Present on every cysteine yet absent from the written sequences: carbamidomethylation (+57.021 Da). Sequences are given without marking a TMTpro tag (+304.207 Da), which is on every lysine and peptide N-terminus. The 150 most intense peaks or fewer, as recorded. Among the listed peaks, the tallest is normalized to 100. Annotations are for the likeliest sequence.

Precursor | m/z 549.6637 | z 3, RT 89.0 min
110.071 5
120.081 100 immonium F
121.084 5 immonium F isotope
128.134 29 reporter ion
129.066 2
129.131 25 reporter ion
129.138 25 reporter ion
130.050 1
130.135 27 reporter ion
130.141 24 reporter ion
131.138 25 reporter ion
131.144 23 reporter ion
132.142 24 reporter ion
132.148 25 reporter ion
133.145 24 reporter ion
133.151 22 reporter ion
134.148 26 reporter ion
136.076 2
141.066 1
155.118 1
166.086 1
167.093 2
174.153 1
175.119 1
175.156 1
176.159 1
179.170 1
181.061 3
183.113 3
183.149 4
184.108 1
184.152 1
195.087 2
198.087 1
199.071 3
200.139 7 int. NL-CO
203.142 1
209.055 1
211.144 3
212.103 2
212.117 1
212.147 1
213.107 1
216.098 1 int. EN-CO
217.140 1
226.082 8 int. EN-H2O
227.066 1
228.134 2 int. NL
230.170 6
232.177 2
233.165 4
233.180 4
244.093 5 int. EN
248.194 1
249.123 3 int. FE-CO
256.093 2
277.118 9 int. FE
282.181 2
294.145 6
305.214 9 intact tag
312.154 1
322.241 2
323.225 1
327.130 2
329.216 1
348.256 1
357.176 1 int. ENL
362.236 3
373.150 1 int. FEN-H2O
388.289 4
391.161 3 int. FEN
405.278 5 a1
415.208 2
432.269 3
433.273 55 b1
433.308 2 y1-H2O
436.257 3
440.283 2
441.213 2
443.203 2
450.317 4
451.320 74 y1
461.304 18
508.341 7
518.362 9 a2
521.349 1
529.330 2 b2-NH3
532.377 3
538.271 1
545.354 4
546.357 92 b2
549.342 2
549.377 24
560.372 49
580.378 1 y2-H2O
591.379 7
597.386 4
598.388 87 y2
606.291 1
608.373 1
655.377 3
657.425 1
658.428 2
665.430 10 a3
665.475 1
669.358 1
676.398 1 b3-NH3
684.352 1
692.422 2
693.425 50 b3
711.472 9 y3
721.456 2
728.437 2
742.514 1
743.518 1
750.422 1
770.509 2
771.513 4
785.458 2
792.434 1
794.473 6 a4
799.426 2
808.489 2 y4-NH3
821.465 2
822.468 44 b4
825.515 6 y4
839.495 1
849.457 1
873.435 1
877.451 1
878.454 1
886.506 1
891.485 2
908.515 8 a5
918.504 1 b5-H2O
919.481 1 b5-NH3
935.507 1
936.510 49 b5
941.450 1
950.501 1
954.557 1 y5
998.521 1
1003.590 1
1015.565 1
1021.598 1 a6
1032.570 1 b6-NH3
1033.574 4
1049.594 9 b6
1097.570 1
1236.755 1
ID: QLFENLFK
Confidence in the match: near certain, 99%
Lower-ranked matches: none close
Mods: only the fixed ones
Share of listed intensity explained: 78%
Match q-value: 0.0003
Residues the ladder does not order: none

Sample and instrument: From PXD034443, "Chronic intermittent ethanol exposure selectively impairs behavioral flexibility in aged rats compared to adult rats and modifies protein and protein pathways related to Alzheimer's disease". Organism: Rattus norvegicus. Experimental condition: material: hippocampus; time: aged (70 weeks old at start); tmt mix: ethanol gavage and water gavage rats; fraction: 20. The digestion used trypsin. The mass spectrometer used for acquisition was Q Exactive HF.